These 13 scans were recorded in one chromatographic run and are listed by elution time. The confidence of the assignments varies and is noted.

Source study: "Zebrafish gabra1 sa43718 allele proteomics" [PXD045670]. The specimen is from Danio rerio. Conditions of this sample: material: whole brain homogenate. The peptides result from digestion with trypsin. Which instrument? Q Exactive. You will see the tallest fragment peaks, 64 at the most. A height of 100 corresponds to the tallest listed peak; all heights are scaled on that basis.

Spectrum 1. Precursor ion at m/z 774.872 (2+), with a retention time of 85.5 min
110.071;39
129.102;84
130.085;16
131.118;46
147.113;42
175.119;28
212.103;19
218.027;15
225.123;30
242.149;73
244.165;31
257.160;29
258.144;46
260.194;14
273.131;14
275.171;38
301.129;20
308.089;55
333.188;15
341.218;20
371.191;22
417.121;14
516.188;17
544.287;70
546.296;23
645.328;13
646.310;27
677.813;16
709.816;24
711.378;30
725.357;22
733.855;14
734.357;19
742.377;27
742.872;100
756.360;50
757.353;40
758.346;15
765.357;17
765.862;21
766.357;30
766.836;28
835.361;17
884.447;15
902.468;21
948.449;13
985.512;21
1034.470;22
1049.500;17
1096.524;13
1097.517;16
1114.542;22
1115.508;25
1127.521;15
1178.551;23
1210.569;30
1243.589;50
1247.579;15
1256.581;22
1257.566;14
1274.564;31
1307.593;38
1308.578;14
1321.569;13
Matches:
1) LQEEM[Oxidation]ENLRDQK (99%)
Chemical formula: C62H105N19O25S | Share of listed intensity explained: 46% | Bond coverage: 7 of 11 | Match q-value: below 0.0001 | Observed mass: 1547.729 Da
Peak annotations:
y1 147.11
y2 275.17
y4 546.30
y7 902.47
y8 1049.50
y9 1178.55
y10 1307.59
b2 242.15
b3 371.19
b10 1274.56
y1-H2O 129.10
y1-NH3 130.09
y2-H2O 257.16
y2-NH3 258.14
y9-CH4SO 1114.54
y10-CH4SO 1243.59
y11-NH3^2 709.82
b2-NH3 225.12
b10-CH4SO 1210.57
precursor-CH4SO^2 742.87
precursor-H2O^2 765.86
precursor-NH3^2 766.36

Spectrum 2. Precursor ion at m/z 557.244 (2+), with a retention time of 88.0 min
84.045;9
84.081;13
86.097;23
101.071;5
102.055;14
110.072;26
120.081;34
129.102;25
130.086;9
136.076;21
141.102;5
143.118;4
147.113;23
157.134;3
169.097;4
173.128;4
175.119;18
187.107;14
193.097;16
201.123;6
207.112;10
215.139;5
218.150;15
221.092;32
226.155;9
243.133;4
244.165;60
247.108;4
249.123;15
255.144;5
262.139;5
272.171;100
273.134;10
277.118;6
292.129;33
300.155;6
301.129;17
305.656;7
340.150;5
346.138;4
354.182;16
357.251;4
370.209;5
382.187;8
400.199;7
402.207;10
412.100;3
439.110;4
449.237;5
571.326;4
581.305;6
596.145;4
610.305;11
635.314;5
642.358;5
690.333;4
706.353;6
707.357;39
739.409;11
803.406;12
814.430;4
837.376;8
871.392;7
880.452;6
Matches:
1) FEEMQSSAGK (90%)
Chemical formula: C46H72N12O18S | Share of listed intensity explained: 22% | Bond coverage: 3 of 9 | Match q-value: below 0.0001 | Observed mass: 1112.473 Da
Peak annotations:
y1 147.11
y5 449.24
y8 837.38
b2 277.12
y1-H2O 129.10
y1-NH3 130.09
y2-NH3 187.11
y7-H2O 690.33
a2 249.12
imm. E-H2O 84.05
imm. K-NH3 84.08
imm. Q 101.07
imm. E 102.06
imm. F 120.08

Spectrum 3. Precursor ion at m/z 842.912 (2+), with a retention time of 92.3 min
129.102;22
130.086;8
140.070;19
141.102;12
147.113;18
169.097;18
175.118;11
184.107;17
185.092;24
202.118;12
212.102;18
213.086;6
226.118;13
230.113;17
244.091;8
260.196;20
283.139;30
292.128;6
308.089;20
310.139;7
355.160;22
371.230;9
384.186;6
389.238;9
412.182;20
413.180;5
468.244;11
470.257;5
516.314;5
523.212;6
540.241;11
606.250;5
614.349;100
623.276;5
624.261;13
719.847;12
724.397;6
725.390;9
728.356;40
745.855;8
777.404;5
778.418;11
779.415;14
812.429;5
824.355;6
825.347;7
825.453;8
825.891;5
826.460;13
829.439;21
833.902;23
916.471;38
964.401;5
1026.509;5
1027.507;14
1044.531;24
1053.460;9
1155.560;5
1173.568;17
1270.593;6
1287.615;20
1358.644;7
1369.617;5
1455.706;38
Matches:
1) QTPANEQSSQPQELK (99%)
Chemical formula: C69H113N21O28 | Share of listed intensity explained: 76% | Bond coverage: 11 of 14 | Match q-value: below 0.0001 | Observed mass: 1683.809 Da
Peak annotations:
y1 147.11
y2 260.20
y3 389.24
y5 614.35
y7 829.44
y8 916.47
y9 1044.53
y10 1173.57
y11 1287.62
y12 1358.64
y13 1455.71
y13^2 728.36
b2 230.11
y1-H2O 129.10
y1-NH3 130.09
y3-H2O 371.23
y6-H2O 724.40
y9-H2O 1026.51
y9-NH3 1027.51
y10-H2O 1155.56
y11-NH3 1270.59
y13-NH3^2 719.85
b2-H2O 212.10
b2-NH3 213.09
b3-NH3 310.14
b6-H2O 623.28
b6-NH3 624.26
b10-H2O 1053.46
a2 202.12
precursor-H2O^2 833.90
int PA-CO 141.10
int PA 169.10
int QP 226.12
int NE 244.09
int PAN 283.14
int PQE 355.16
int TPAN 384.19
int PANE 412.18
int PQEL 468.24
int PANEQ 540.24

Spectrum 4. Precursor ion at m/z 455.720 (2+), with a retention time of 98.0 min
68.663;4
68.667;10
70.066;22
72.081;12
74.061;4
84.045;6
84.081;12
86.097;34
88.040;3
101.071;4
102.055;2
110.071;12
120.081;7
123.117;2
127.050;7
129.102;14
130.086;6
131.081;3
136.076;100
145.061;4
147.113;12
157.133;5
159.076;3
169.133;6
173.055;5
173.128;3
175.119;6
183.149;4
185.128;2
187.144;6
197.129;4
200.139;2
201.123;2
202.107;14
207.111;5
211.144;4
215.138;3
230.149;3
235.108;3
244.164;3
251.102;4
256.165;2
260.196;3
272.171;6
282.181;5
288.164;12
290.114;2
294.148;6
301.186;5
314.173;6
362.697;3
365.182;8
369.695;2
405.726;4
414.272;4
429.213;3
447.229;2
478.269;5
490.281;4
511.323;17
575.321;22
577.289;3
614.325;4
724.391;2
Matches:
1) GDYPLAM[Oxidation]K (99%)
Chemical formula: C40H63N9O13S | Share of listed intensity explained: 65% | Bond coverage: 6 of 7 | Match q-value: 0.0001 | Observed mass: 909.425 Da
Peak annotations:
y1 147.11
y2 294.15
y3 365.18
y4 478.27
y5 575.32
y5^2 288.16
y6^2 369.70
b2 173.06
y1-H2O 129.10
y1-NH3 130.09
y2-CH4SO 230.15
y3-CH4SO 301.19
y4-CH4SO 414.27
y5-CH4SO 511.32
y5-CH4SO^2 256.17
a2 145.06
int LA-CO 157.13
int PL-CO 183.15
int LA 185.13
int PL 211.14
int PLA 282.18
int PLAM[Oxidation] 429.21
imm. P 70.07
imm. K-NH3 84.08
imm. L/I 86.10
imm. D 88.04
imm. Y 136.08

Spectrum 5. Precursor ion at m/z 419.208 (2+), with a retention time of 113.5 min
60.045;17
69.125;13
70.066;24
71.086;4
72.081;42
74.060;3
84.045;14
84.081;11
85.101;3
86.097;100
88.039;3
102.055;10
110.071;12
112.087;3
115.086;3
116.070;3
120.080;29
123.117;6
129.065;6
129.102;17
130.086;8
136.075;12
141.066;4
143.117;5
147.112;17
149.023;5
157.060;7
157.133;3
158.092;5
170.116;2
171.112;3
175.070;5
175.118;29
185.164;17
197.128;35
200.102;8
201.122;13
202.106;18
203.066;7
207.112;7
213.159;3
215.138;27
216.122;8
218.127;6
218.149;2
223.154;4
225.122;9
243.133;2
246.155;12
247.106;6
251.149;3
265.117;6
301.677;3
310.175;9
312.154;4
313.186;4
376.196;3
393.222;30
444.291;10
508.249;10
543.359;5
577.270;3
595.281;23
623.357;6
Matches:
1) ELSDFAR (65%)
2) EISDFAR (30%)
Observed mass: 836.401 Da
Peak annotations for the leading candidate:
y1 175.12
y2 246.16
y3 393.22
y4 508.25
y5 595.28
b2 243.13
y1-NH3 158.09
y3-NH3 376.20
y5-H2O 577.27
b2-H2O 225.12
b3-H2O 312.15
a1 102.06
a2 215.14
int SD-CO 175.07
int LS 201.12
int SD 203.07
imm. S 60.05
imm. E-H2O 84.05
imm. L/I 86.10
imm. D 88.04
imm. R-NH3 112.09
imm. F 120.08

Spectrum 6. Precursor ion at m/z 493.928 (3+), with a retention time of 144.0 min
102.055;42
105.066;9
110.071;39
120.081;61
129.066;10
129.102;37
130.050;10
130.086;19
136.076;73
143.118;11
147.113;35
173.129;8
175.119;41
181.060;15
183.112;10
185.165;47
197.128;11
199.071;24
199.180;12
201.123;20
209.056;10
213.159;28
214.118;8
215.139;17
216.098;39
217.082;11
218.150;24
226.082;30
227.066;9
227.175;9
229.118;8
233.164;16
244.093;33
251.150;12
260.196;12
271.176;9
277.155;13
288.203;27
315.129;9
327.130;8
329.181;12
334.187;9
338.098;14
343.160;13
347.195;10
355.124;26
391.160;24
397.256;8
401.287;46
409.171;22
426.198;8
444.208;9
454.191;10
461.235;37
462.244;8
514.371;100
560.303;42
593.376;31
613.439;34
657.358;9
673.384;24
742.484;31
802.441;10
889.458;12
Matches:
1) IVSQYSELVNEAK (99%)
Chemical formula: C65H106N16O23 | Share of listed intensity explained: 35% | Bond coverage: 8 of 12 | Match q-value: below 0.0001 | Observed mass: 1478.762 Da
Peak annotations:
y1 147.11
y2 218.15
y3 347.20
y4 461.24
y5 560.30
y6 673.38
y8 889.46
b2 213.16
y1-H2O 129.10
y1-NH3 130.09
y2-NH3 201.12
y3-H2O 329.18
y4-NH3 444.21
a2 185.17
int NEA 315.13
int VNE 343.16
imm. E 102.06
imm. Y 136.08
Likely co-fragmented peptide: ENEVLLLR, charge 2, m/z 493.29; its peaks: y1 175.12, b2 244.09, y2 288.20, y3 401.29, y4 514.37, y5 613.44, y6 742.48

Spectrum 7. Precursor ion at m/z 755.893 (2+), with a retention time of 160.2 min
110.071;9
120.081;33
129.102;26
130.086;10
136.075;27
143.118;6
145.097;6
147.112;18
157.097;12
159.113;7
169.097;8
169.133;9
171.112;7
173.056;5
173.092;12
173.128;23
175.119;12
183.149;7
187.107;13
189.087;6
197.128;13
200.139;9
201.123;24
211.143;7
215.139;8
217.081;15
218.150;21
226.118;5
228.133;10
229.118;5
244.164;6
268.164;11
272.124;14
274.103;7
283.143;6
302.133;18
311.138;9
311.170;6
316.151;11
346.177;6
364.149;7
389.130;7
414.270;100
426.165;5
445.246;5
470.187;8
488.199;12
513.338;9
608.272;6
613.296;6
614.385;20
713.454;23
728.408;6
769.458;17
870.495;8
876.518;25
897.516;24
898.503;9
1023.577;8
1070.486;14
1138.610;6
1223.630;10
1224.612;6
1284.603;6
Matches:
1) VGDTDFYVTVPVAK (99%)
Chemical formula: C70H107N15O22 | Share of listed intensity explained: 64% | Bond coverage: 11 of 13 | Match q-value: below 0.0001 | Observed mass: 1509.771 Da
Peak annotations:
y1 147.11
y2 218.15
y4 414.27
y5 513.34
y6 614.39
y7 713.45
y8 876.52
y9 1023.58
y10 1138.61
b2 157.10
b3 272.12
b5 488.20
y1-NH3 130.09
y2-H2O 200.14
y2-NH3 201.12
b5-H2O 470.19
a2 129.10
int VA-CO 143.12
int VP-CO 169.13
int VA 171.11
int GD 173.06
int DT-CO 189.09
int VP 197.13
int DT 217.08
int PVA 268.16
int GDT 274.10
int FY-CO 283.14
int FY 311.14
int TDF 364.15
int GDTD 389.13
int DFY 426.17
imm. F 120.08
imm. Y 136.08

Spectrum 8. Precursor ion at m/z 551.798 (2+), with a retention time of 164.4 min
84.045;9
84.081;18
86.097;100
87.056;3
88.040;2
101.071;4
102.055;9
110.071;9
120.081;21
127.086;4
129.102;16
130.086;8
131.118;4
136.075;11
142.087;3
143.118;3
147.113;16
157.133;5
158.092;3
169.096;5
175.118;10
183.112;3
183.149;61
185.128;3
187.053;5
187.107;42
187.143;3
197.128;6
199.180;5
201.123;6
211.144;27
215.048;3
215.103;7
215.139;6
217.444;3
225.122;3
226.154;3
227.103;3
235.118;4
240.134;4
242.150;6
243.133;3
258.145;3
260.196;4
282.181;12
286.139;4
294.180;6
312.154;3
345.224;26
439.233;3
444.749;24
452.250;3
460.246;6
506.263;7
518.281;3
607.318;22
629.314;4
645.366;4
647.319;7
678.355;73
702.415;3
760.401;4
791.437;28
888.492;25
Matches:
1) DVPLAFDGIR (99%)
Chemical formula: C50H79N13O15 | Share of listed intensity explained: 69% | Bond coverage: 7 of 9 | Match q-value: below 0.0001 | Observed mass: 1101.581 Da
Peak annotations:
y1 175.12
y3 345.22
y4 460.25
y5 607.32
y6 678.36
y7 791.44
y8 888.49
y8^2 444.75
b2 215.10
b3 312.15
y1-NH3 158.09
a1 88.04
a2 187.11
int LA-CO 157.13
int PL-CO 183.15
int LA 185.13
int VP 197.13
int PL 211.14
int PLA 282.18
int DGI 286.14
imm. L/I 86.10
imm. F 120.08

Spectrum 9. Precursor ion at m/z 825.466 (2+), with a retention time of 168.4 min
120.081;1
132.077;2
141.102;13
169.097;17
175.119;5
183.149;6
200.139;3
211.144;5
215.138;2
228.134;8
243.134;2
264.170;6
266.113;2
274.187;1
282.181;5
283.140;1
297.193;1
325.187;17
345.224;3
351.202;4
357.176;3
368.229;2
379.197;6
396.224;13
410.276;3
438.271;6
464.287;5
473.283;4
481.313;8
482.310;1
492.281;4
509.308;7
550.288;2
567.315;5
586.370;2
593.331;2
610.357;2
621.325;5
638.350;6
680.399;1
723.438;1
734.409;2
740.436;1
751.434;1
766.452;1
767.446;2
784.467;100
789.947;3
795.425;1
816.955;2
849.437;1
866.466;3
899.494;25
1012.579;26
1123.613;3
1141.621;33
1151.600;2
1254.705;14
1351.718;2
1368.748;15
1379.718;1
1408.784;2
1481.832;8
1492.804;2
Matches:
1) VQKGLLMELLQSYK (55%)
2) PLAVGELVQRWPER (15%)
Observed mass: 1648.917 Da
Peak annotations for the leading candidate:
y5 638.35
y6 751.43
b2 228.13
b8 899.49
b9 1012.58
y3-H2O 379.20
y5-NH3 621.33
y6-NH3 734.41
b4-NH3 396.22
b5-NH3 509.31
a2 200.14
precursor-NH3^2 816.96

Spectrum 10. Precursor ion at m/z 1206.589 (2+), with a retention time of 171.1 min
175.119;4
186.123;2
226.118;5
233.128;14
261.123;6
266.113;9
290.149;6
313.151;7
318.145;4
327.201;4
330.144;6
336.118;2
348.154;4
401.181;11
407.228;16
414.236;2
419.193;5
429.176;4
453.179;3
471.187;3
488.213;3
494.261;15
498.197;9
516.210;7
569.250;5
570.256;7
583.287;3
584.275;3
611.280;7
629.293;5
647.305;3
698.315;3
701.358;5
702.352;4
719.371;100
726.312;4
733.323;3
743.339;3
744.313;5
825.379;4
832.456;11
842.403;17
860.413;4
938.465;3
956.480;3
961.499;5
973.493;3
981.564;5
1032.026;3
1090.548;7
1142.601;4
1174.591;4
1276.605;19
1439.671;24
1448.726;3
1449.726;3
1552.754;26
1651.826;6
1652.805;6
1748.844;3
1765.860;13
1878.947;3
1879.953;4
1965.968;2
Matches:
1) EGPYSINVLYADEEIPQSPYK (99%)
Chemical formula: C110H162N24O37 | Share of listed intensity explained: 76% | Bond coverage: 13 of 20 | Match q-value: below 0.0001 | Observed mass: 2411.163 Da
Peak annotations:
y3 407.23
y4 494.26
y6 719.37
y7 832.46
y8 961.50
y9 1090.55
y11 1276.61
y12 1439.67
y13 1552.75
y14 1651.83
y15 1765.86
y16 1878.95
y17 1965.97
b6 647.31
b8 860.41
b9 973.49
y6-H2O 701.36
y6-NH3 702.35
y15-NH3 1748.84
b3-H2O 266.11
b4-H2O 429.18
b5-H2O 516.21
b6-H2O 629.29
b7-H2O 743.34
b7-NH3 744.31
b8-H2O 842.40
b9-NH3 956.48
int PQ 226.12
int PY-CO 233.13
int PY 261.12
int PQS 313.15
int GPY 318.15
int INV 327.20
int PYS-H2O 330.14
int PYS 348.15
int SINV 414.24
y16 isotope 1879.95

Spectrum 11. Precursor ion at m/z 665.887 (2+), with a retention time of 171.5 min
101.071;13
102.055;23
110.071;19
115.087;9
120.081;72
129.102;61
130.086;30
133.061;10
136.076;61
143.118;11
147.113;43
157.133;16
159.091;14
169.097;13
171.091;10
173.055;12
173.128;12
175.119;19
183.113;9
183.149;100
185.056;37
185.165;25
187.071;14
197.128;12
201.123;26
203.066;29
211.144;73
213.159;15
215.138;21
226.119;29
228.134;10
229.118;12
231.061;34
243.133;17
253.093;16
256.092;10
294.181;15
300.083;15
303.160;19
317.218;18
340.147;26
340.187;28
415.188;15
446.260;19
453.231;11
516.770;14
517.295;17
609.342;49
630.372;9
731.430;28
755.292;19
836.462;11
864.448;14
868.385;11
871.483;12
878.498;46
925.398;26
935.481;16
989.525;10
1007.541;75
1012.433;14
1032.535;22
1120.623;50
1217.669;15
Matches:
1) IPLEFTLAEGLK (99%)
Chemical formula: C63H103N13O18 | Share of listed intensity explained: 53% | Bond coverage: 9 of 11 | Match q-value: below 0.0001 | Observed mass: 1329.759 Da
Peak annotations:
y1 147.11
y3 317.22
y4 446.26
y5 517.30
y7 731.43
y8 878.50
y9 1007.54
y10 1120.62
y11 1217.67
y11^2 609.34
b2 211.14
y1-H2O 129.10
y1-NH3 130.09
y9-H2O 989.53
a2 183.15
int EG 187.07
int TL-H2O 197.13
int TL 215.14
int LE 243.13
int PLE 340.19
imm. E 102.06
imm. F 120.08

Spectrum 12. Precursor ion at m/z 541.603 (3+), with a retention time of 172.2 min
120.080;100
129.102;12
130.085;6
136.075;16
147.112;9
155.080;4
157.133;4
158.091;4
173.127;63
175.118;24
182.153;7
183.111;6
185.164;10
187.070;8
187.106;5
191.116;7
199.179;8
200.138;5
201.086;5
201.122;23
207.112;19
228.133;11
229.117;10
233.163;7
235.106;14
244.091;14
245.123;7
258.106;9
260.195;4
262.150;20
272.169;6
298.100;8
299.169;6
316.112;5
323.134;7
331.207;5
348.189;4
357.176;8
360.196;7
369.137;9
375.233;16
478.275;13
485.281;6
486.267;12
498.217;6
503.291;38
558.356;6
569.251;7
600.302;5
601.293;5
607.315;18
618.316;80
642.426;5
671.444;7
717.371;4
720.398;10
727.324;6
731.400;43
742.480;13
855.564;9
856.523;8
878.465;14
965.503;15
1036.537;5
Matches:
1) TVEGEAASFLDQISR (90%)
Chemical formula: C69H111N19O26 | Share of listed intensity explained: 71% | Bond coverage: 10 of 14 | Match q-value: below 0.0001 | Observed mass: 1621.787 Da
Peak annotations:
y1 175.12
y2 262.15
y3 375.23
y4 503.29
y5 618.32
y6 731.40
y7 878.47
y8 965.50
y9 1036.54
b2 201.12
y1-NH3 158.09
y2-NH3 245.12
y4-H2O 485.28
y4-NH3 486.27
y5-H2O 600.30
y5-NH3 601.29
b2-H2O 183.11
b5-H2O 498.22
b6-H2O 569.25
b8-H2O 727.32
a2 173.13
int EG 187.07
int EA 201.09
int SF-CO 207.11
int VE 229.12
int SF 235.11
int DQ 244.09
int GEA 258.11
int EGE-H2O 298.10
int EGE 316.11
int SFL 348.19
int LDQ 357.18
imm. F 120.08

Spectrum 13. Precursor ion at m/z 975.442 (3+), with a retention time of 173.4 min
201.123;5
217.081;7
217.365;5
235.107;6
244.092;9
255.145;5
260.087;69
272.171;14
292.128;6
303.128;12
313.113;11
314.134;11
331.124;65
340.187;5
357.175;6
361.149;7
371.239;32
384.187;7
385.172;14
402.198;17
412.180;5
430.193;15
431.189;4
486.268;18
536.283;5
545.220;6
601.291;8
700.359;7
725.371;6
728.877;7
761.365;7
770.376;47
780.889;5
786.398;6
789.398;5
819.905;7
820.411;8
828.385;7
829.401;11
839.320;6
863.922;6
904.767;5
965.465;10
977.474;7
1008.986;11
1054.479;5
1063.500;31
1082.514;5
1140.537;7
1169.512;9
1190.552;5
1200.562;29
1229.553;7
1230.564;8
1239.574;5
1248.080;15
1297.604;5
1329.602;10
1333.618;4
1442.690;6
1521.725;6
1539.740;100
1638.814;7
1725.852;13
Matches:
1) SGDAVDTDFSGFSVPLEHSFEVDDVPR (99%)
Chemical formula: C128H186N32O47 | Share of listed intensity explained: 80% | Bond coverage: 20 of 26 | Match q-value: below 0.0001 | Observed mass: 2923.304 Da
Peak annotations:
y2 272.17
y3 371.24
y4 486.27
y5 601.29
y6 700.36
y7 829.40
y9 1063.50
y10 1200.56
y11 1329.60
y12 1442.69
y13 1539.74
y13^2 770.38
y14 1638.81
y14^2 819.91
y15 1725.85
y17^2 965.47
y18^2 1008.99
y19^2 1082.51
y21^2 1190.55
y22^2 1248.08
y23^2 1297.60
b3 260.09
b4 331.12
b5 430.19
b6 545.22
y2-NH3 255.15
y13-H2O 1521.73
y13-H2O^2 761.37
y22-NH3^2 1239.57
b4-H2O 313.11
b5-H2O 412.18
a4 303.13
a5 402.20
int DT 217.08
int FS 235.11
int GDA 244.09
int FSG 292.13
int PLE 340.19
y14^2 isotope 820.41